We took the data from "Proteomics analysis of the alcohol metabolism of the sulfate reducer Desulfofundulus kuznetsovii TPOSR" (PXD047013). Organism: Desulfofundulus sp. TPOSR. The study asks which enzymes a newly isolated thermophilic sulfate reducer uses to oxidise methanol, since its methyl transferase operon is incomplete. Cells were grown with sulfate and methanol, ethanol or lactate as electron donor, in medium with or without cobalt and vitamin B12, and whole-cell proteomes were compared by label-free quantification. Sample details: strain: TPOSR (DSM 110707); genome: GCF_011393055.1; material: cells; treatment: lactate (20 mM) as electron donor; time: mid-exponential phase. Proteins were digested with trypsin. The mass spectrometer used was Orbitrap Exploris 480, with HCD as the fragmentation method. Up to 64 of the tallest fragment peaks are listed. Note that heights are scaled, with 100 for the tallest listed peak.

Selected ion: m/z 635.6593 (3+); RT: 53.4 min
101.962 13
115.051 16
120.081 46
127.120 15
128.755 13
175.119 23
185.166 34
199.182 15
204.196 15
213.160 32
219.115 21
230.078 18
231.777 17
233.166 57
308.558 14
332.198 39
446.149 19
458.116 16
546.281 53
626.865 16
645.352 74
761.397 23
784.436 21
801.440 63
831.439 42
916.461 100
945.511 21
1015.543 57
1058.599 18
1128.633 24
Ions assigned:
ion	m/z
y1	175.119
y4	546.281
y5	645.352
y7	801.440
y8	916.461
y9	1015.543
y10	1128.633
b2	115.051
b3	230.078
b5	446.149
int(LV-CO)	185.166
int(LV)	213.160
int(FA)	219.115
int(LFA)	332.198
imm(F)	120.081
Candidate sequences: {"GGDDTLFALVDGVVSFHR": "high, 99%"}
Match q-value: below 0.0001 | Precursor neutral mass: 1903.956 Da